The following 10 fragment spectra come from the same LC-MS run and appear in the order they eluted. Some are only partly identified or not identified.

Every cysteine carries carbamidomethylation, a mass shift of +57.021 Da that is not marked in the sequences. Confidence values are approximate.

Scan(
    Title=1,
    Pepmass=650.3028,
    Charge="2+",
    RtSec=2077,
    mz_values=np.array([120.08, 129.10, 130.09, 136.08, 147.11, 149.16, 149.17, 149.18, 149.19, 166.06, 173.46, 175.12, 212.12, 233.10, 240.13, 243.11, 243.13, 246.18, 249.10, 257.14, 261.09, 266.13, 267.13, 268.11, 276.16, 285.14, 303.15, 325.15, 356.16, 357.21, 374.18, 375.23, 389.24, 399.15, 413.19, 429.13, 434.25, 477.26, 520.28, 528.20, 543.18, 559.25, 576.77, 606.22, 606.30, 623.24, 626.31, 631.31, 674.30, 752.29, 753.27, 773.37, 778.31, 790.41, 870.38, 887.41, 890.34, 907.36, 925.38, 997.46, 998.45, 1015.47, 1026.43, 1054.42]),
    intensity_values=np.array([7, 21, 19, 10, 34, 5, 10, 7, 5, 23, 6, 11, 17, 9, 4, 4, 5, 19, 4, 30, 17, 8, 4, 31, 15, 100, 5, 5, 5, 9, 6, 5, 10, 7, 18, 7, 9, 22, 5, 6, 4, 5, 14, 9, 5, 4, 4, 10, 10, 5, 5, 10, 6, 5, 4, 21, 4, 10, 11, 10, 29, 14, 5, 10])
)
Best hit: FHQNVN(-nh3)SDEVK
Conf.: medium, 70%
Peak labels:
mz,ion
120.08,immonium F
129.10,y1-18
130.09,y1-17
147.11,y1
243.11,internal QN
246.18,y2
257.14,a2
266.13,internal HQ
267.13,b2-18
285.14,b2
357.21,y3-18
375.23,y3
399.15,internal VN(-nh3)SD
413.19,b3
429.13,internal N(-nh3)SDE
576.77,y10^2
626.31,b5
674.30,y6
773.37,y7
870.38,y8-17
887.41,y8
925.38,b8
997.46,y9-18
998.45,y9-17
1015.47,y9
1026.43,a9
1054.42,b9

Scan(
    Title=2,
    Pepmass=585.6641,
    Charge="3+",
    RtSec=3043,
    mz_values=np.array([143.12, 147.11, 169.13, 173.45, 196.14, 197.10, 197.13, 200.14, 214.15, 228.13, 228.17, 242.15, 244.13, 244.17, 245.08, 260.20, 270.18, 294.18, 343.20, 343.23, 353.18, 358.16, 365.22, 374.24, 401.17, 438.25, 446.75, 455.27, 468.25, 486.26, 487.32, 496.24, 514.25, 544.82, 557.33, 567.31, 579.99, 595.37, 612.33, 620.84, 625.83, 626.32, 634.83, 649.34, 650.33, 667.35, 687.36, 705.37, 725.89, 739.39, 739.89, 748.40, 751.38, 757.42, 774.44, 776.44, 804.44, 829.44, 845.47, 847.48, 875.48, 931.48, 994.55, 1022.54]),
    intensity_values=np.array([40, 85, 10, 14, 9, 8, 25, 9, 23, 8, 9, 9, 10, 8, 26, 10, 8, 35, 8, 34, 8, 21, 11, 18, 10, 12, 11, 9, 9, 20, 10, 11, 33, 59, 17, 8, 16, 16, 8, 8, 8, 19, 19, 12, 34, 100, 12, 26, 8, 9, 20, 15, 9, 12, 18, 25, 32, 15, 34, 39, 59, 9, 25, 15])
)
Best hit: QIGRPDTK(me)ASAELGGIK
Conf.: fairly high, 90%
Intensity explained: 46%; Bond coverage: 9 of 16; Residues the ladder does not order: Q1-I2, G3-R4, P5-D6, T7-K8, S10-E12
Peak labels:
mz,ion
147.11,y1
214.15,a2
228.13,internal LGG
242.15,b2
244.17,y5^2
260.20,y2
374.24,y4
438.25,b4-17
446.75,b8-18^2
455.27,b4
487.32,y5
544.82,y11^2
579.99,precursor-17^3
625.83,b12-18^2
626.32,b12-17^2
634.83,b12^2
649.34,b6-18
650.33,b6-17
667.35,b6
739.39,b15-18^2
739.89,b15-17^2
748.40,b15^2
751.38,b7-17
757.42,y15^2
774.44,y8
845.47,y9

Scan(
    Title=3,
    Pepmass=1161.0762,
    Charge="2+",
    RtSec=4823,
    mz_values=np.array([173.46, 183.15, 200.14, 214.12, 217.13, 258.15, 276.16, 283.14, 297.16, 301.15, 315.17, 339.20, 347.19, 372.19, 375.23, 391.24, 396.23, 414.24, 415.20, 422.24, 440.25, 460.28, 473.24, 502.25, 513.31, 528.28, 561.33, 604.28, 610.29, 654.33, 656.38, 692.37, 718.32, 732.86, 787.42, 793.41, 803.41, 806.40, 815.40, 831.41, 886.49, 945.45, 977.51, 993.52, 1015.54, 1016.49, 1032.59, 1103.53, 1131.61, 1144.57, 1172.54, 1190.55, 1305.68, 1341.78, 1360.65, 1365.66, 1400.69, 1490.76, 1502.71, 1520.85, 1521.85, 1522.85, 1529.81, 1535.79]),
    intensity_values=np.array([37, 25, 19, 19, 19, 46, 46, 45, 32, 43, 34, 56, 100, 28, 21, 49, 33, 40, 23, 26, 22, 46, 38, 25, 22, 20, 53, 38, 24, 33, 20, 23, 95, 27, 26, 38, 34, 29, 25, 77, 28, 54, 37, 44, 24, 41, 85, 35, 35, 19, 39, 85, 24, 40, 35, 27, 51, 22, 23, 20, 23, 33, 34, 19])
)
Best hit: none found

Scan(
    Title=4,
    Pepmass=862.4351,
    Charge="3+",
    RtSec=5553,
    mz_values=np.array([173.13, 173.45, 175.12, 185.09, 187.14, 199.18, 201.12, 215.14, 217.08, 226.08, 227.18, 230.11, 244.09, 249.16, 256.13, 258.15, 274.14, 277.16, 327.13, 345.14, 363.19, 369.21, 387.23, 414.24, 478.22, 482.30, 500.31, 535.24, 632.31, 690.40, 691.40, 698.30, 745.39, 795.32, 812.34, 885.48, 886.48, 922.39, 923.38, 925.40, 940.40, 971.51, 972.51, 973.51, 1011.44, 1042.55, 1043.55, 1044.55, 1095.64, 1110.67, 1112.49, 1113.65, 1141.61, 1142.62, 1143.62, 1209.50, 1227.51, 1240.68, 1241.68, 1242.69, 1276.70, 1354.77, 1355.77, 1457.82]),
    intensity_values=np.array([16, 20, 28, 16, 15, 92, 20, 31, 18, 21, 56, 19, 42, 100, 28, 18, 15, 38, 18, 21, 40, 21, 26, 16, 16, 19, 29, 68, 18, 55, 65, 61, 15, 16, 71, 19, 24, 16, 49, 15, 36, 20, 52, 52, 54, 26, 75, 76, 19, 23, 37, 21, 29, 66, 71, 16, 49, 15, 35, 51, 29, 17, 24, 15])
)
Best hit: ILTTALKN(deam)GISMLDTAQNYGDSEK as its M+1 isotope
Conf.: fairly high, 90%
Intensity explained: 39%; Bond coverage: 12 of 23; Residues the ladder does not order: T3-A5, L6-S11, M12-L13, S22-K24
Peak labels:
mz,ion
199.18,a2
227.18,b2
256.13,internal TTA-18
258.15,y2-18
274.14,internal TTA
363.19,y3
387.23,internal LTTA
414.24,internal LKN(deam)G
478.22,y4
482.30,b5-18
500.31,b5
535.24,y5
698.30,y6
795.32,y7-17
812.34,y7
923.38,y8-17
940.40,y8
1011.44,y9
1095.64,b11-18
1112.49,y10
1113.65,b11
1209.50,y11-18
1227.51,y11

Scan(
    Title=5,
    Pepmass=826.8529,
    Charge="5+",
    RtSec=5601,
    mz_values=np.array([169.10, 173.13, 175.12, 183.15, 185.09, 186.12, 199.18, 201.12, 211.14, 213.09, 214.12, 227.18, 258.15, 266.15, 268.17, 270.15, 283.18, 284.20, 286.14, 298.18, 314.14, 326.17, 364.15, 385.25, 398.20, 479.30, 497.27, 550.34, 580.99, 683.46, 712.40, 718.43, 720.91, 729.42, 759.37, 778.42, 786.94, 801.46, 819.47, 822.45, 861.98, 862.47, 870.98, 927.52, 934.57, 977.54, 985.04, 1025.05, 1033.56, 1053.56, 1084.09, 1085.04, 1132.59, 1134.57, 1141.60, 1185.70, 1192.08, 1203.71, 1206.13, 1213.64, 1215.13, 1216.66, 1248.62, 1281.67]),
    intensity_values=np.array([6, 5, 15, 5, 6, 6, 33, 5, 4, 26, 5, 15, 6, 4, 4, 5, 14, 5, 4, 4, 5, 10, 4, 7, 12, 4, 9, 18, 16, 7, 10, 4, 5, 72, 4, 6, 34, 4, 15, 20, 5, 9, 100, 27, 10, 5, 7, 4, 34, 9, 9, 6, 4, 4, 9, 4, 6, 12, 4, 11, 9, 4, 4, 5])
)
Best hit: LIGTPGKPVAPATPSVNVFDTPDIPAN(deam)GQSFAQRPIIGKR as its M+2 isotope
Conf.: fairly high, 90%
Intensity explained: 84%; Bond coverage: 17 of 39; Residues the ladder does not order: P5-A10, P11-T13, P14-V18, G28-R34, P35-K39
Peak labels:
mz,ion
169.10,internal AP
175.12,y1
183.15,internal IP-28
185.09,internal PS
186.12,internal GK
199.18,a2
211.14,internal IP
213.09,internal PD
214.12,internal VN
227.18,b2
268.17,internal PVA
270.15,internal PAT
283.18,internal PGK
284.20,b3
286.14,internal TPS
314.14,internal DTP
326.17,internal PDI
364.15,internal FDT
385.25,b4
398.20,internal PSVN
479.30,internal PGKPV
497.27,internal PSVNV
550.34,internal PGKPVA
580.99,y16^3
683.46,y6
720.91,y13-17^2
729.42,y13^2
778.42,y14-17^2
786.94,y14^2
822.45,y15^2
861.98,y16-18^2
862.47,y16-17^2
870.98,y16^2
927.52,y17^2
934.57,b10
985.04,y18^2
1025.05,y19-17^2
1033.56,y19^2
1084.09,y20^2
1132.59,y21-18^2
1141.60,y21^2
1203.71,b13
1206.13,y22-18^2
1215.13,y22^2

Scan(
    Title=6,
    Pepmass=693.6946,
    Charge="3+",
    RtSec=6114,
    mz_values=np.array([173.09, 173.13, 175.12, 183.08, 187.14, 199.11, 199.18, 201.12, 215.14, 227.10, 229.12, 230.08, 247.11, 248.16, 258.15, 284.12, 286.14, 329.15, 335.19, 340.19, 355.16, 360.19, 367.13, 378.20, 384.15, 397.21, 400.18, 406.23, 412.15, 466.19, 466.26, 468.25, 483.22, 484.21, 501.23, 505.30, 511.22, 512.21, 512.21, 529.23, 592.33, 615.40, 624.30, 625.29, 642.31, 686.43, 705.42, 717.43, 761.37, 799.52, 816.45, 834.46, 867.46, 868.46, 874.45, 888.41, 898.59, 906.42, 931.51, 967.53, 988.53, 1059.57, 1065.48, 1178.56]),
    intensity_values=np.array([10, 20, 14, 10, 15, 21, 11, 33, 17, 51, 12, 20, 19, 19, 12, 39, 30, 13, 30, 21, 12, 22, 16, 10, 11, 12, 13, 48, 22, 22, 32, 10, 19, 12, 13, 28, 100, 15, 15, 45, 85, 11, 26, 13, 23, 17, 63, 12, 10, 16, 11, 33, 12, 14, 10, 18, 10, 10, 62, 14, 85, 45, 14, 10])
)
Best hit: EADNVIYTLAGPEISVASTK as its M+1 isotope
Conf.: high, 99%
Intensity explained: 77%; Bond coverage: 13 of 19; Residues the ladder does not order: E1-V5, Y7-T8, T19-K20
Peak labels:
mz,ion
173.09,a2
173.13,internal IS-28
183.08,b2-18
187.14,internal TL-28
199.11,internal PE-28
201.12,internal IS
215.14,internal TL
227.10,internal PE
230.08,internal DN
248.16,y2
258.15,internal SVA
284.12,internal GPE
329.15,internal DNV
335.19,y3
340.19,internal PEI
355.16,internal AGPE
360.19,internal IYT-18
378.20,internal IYT
397.21,internal GPEI
400.18,internal ADNV
406.23,y4
412.15,b4-18
466.26,y9^2
501.23,a5
505.30,y5
511.22,b5-18
529.23,b5
592.33,y6
624.30,b6-18
625.29,b6-17
642.31,b6
705.42,y7
816.45,y8-18
834.46,y8
888.41,b8-18
906.42,b8
931.51,y9
988.53,y10
1059.57,y11

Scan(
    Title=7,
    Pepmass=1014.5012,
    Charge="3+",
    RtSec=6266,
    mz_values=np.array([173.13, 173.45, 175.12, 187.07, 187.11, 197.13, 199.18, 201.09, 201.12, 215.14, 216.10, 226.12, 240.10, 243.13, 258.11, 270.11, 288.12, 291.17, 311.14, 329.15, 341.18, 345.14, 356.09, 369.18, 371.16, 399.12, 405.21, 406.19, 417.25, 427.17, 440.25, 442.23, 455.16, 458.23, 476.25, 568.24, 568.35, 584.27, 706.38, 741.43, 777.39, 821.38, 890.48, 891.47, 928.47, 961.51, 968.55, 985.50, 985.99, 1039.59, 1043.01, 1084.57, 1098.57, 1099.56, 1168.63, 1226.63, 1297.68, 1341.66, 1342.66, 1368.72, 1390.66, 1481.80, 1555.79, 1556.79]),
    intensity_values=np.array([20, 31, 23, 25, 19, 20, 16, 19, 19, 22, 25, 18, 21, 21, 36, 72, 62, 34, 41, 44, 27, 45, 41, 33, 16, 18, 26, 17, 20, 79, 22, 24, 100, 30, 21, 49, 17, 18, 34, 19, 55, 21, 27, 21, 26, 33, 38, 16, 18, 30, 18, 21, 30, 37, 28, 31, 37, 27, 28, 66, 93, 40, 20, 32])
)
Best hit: ADTVSGAEIINN(deam)GEITIDGAHAIGMLANGSK as its M+1 isotope
Conf.: medium, 80%
Lower-ranked matches: ADTVSGAEIIN(deam)NGEITIDGAHAIGMLANGSK as its M+1 isotope [very low, 10%]
Peak labels, taking the likeliest candidate:
mz,ion
187.07,b2
216.10,internal SGA
240.10,internal GAE-18
258.11,internal GAE
270.11,b3-18
288.12,b3
291.17,y3
345.14,internal SGAE
369.18,b4-18
405.21,y4
476.25,y5
584.27,b7-18
777.39,y8
890.48,y9
961.51,y10
1098.57,y11
1226.63,y13
1341.66,y14
1342.66,y14 13C
1555.79,y16
1556.79,y16 13C

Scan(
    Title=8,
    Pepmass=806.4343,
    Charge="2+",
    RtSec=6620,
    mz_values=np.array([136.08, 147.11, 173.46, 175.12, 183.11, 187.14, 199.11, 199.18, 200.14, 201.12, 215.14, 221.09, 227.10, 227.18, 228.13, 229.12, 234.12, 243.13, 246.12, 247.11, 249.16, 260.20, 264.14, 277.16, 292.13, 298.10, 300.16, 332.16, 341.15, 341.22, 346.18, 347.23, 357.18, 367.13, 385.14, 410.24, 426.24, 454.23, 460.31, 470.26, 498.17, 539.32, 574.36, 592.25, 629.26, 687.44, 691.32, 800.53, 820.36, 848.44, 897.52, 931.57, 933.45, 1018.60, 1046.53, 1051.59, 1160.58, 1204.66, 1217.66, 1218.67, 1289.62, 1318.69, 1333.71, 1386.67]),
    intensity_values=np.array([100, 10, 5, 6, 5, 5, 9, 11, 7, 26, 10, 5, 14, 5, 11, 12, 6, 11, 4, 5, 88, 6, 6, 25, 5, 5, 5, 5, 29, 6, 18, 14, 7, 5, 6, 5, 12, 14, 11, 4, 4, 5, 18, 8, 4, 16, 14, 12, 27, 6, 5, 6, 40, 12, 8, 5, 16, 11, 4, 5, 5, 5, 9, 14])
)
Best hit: YLEGESMLLNLSLK as its M+2 isotope
Conf.: high, 99%
Intensity explained: 55%; Bond coverage: 11 of 13; Residues the ladder does not order: Y1-L2, G4-E5
Peak labels:
mz,ion
136.08,immonium Y
147.11,y1
183.11,internal LS-18
199.18,internal LL-28
200.14,internal LN-28
201.12,internal LS
215.14,internal LE-28
227.18,internal LL
228.13,internal LN
243.13,internal LE
249.16,a2
260.20,y2
277.16,b2
300.16,internal LEG
332.16,internal SML
341.22,internal LLN
347.23,y3
460.31,y4
574.36,y5
687.44,y6
800.53,y7
931.57,y8
1018.60,y9
1204.66,y11
1333.71,y12

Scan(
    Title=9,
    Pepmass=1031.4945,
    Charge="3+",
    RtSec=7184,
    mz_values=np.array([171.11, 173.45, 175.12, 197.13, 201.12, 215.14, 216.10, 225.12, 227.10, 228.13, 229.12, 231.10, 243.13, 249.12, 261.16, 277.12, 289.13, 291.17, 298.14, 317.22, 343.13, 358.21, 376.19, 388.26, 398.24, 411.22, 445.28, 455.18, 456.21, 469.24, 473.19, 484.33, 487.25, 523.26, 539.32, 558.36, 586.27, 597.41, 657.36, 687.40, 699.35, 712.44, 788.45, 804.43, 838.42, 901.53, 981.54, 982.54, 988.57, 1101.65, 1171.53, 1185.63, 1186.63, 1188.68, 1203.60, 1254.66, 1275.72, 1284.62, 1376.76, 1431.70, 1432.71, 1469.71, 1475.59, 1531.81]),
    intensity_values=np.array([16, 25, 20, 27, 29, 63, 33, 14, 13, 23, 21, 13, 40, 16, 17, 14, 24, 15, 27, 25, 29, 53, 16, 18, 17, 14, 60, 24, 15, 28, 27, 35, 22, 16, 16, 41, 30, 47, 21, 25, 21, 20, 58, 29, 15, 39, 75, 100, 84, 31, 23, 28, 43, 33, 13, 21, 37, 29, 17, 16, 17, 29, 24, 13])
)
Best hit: DSGTLFLDLGANSDSKPEFLNQFATMGSK as its M+2 isotope
Conf.: very low, 30%
Lower-ranked matches: DSGTLFLDLGAN(deam)SDSKPEFLNQFATMGSK as its M+1 isotope [very low, 20%]
Peak labels, taking the likeliest candidate:
mz,ion
289.13,y6-17^2
291.17,y3
343.13,b4-18
456.21,b5-18
523.26,y5
1284.62,b24^2
1469.71,y13

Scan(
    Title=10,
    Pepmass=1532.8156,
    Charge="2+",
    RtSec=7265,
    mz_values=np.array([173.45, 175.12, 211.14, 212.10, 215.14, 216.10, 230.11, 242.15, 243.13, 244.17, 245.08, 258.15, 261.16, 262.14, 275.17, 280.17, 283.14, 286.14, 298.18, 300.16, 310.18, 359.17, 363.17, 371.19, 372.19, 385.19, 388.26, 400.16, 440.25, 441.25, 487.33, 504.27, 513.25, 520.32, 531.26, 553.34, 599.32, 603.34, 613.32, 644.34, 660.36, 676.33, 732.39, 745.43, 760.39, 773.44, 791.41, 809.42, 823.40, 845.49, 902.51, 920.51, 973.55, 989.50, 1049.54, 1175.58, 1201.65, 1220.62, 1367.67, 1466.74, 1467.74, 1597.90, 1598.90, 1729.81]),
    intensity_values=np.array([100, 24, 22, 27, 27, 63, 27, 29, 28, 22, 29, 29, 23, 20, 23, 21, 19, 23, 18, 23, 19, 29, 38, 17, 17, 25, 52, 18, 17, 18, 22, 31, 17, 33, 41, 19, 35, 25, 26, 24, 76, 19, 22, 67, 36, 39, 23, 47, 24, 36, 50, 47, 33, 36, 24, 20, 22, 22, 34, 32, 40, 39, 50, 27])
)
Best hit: IGMTQIFEDGKFVPVTVVEAGPNFVLQK as its M+1 isotope
Conf.: fairly high, 90%
Intensity explained: 34%; Bond coverage: 12 of 27; Residues the ladder does not order: I1-Q5, E8-F12, P14-V17, V18-E19, P22-F24, Q27-K28
Peak labels:
mz,ion
258.15,y2-17
275.17,y2
280.17,internal PVT-18
298.18,internal PVT
300.16,internal VEA
359.17,internal PNF
385.19,b4-18
388.26,y3
487.33,y4
513.25,b5-18
531.26,b5
644.34,b6
791.41,b7
845.49,y7
902.51,y8
973.55,y9
1201.65,y11
1367.67,b12
1466.74,b13
1467.74,b13 13C
1597.90,y15
1598.90,y15 13C

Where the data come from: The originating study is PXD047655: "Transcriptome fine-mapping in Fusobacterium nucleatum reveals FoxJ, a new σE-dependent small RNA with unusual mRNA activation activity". Organism of origin: Fusobacterium nucleatum subsp. nucleatum ATCC 23726. Conditions of this sample: strain: ATCC 23726; material: cells; genome: NZ_CP028109.1. Proteins were cut into peptides with trypsin. Data were collected with HCD fragmentation on Orbitrap Fusion.